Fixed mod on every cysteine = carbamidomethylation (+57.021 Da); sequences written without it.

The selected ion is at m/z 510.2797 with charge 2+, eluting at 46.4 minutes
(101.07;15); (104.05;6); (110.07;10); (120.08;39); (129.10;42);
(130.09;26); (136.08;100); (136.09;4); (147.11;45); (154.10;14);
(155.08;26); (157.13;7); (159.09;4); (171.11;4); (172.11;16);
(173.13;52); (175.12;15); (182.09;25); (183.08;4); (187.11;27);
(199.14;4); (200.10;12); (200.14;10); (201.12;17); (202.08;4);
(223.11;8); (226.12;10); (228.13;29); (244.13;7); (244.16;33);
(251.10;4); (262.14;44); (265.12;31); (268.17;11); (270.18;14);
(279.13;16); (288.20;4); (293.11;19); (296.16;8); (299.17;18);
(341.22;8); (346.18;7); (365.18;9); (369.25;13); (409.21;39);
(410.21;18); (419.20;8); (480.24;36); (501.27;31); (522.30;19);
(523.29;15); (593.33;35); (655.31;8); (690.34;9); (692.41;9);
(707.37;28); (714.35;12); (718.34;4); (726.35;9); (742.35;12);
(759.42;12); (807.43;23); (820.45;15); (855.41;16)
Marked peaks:
147.11 → y1
262.14 → y2
409.21 → y3
480.24 → y4
593.33 → y5
707.37 → y6
820.45 → y7
200.10 → b2
129.10 → y1-18
130.09 → y1-17
244.13 → y2-18
690.34 → y6-17
182.09 → b2-18
183.08 → b2-17
296.16 → b3-17
410.21 → b4-17
522.30 → b5-18
523.29 → b5-17
101.07 → a1
172.11 → a2
501.27 → p-18(2+)
200.14 → int. IN-28
228.13 → int. IN
299.17 → int. AIN
341.22 → int. INL
120.08 → immonium F
Proposed peptide: QAINLAFDK - firm, 99%
Calculated mass: 1018.5447 Da; Intensity explained: 50%; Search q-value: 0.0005; Neutral mass: 1018.545 Da; Order not fixed by the main ion series: Q1-A2

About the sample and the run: The protease here was trypsin. Data were collected on Q Exactive.